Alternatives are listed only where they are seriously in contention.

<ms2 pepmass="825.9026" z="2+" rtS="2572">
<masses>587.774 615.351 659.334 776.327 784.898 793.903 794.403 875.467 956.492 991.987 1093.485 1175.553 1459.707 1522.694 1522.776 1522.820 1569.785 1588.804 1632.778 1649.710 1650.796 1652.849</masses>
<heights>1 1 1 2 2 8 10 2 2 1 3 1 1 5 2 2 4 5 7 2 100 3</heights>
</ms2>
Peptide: KPIEFM(ox)IYFM(ox)DGK
Certainty: high
Alternatives: none
Modified residues: oxidation on M6 and oxidation on M10; Chemical formula: C77H115N15O21S2; Calculated monoisotopic mass: 1649.7833 Da; Mass error: +4.4 ppm; Explained intensity: 77%; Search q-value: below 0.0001; Observed mass: 1649.791 Da; Order not fixed by the main ion series: P2-F5, M6-I7, Y8-K13
Matched peaks:
b5 615.351
y6 776.327
prec-CH4SO++ 793.903
prec-CH4SO++ isotope 794.403
b7 875.467
y12 1522.694
prec 1650.796

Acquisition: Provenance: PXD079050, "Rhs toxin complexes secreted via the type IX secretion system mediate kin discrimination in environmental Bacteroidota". The sample is from Chryseobacterium nematophagum. The sample: material: culture supernatant (secreted proteins); genotype: wild type; time: overnight culture; extract: TCA precipitation. Digestion of the proteins employed trypsin. Instrument of acquisition: timsTOF HT.